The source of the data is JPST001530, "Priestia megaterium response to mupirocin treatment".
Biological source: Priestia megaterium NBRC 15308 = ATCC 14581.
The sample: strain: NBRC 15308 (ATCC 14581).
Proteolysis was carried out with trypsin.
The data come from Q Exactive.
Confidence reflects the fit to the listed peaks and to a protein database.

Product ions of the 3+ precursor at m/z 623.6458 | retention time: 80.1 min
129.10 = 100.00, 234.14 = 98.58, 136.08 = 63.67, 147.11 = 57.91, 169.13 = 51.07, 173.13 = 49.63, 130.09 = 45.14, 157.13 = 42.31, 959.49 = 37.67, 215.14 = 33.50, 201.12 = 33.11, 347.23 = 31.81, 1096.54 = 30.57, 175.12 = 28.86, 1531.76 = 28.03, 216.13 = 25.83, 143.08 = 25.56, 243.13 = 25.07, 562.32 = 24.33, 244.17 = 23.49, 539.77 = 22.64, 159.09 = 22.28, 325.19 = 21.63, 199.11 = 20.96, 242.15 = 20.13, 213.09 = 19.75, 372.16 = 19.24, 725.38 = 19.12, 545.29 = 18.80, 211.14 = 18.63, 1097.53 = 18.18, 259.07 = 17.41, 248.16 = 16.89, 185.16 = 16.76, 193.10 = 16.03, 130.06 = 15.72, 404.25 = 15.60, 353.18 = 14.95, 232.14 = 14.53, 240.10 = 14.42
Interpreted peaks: {"y1": 147.11, "y2": 234.14, "y3": 347.23, "y5": 562.32, "y6": 725.38, "y8": 959.49, "y9": 1096.54, "b2": 143.08, "y1-H2O": 129.10, "y1-NH3": 130.09, "y2-H2O": 216.13, "y9-H2O 2+": 539.77, "int. LS-CO": 173.13, "int. LS": 201.12, "int. TL": 215.14, "int. LQ": 242.15, "int. IE": 243.13, "imm. Y": 136.08}
Sequence: AAIEM(ox)LQHSFYNTLSK
Estimated probability: 99%
Alternative assignments: none found
Formula: C83H129N21O26S | Calculated monoisotopic mass: 1867.9138 Da | Intensity explained: 61% | Taxon: Priestia megaterium | Residues the ladder does not order: I3-Q7, S9-F10, N12-T13